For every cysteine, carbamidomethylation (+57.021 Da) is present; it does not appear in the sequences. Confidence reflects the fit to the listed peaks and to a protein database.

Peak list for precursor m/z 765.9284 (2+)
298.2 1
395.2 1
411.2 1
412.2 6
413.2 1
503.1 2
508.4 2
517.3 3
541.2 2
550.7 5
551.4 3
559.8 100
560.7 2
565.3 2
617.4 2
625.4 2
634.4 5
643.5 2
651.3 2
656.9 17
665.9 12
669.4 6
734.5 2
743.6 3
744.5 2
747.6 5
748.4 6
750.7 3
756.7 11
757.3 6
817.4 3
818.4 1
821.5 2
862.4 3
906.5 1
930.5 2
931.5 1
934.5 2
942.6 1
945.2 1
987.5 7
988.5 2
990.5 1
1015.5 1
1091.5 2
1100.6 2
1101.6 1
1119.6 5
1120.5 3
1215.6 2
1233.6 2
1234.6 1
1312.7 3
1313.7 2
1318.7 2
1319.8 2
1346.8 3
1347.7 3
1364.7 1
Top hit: SLPDLGLR(+10.01)QENIR(+10.01), probability 99%
Calculated monoisotopic mass: 1529.8429 Da; Precursor error: -0.4 ppm; Share of listed intensity explained: 70%; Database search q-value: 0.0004; Protein match: Pyruvate carboxylase, mitochondrial (PC, P11498); Protein positions: 356-368; Protein's organism: Homo sapiens; Order not fixed by the main ion series: S1-L2, P3-D4, L5-R8, N11-I12
Matched peaks: 412.2 (y3); 541.2 (y4); 669.4 (y5); 559.8 (y9++); 665.9 (y11++); 862.4 (b8); 990.5 (b9); 1119.6 (b10); 1346.8 (b12); 651.3 (y5-H2O); 817.4 (y6-H2O); 930.5 (y7-H2O); 987.5 (y8-H2O); 1100.6 (y9-H2O); 1312.7 (y11-H2O); 656.9 (y11-H2O++); 565.3 (b6-H2O); 1318.7 (a12); 756.7 (prec-H2O++); 1120.5 (b10 isotope); 1347.7 (b12 isotope)

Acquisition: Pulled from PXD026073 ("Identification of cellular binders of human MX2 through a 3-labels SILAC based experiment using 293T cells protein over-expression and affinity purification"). Sampled organism(s): Homo sapiens. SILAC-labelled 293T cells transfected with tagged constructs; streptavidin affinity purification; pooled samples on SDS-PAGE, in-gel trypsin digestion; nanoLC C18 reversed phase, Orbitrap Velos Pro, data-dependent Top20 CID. Sample conditions: strain: 293T; material: cell lysate; extract: streptavidin affinity purification. Proteolytic enzyme: trypsin. MS used: LTQ Orbitrap Velos. The fragment scans are low resolution (about ±0.5 m/z).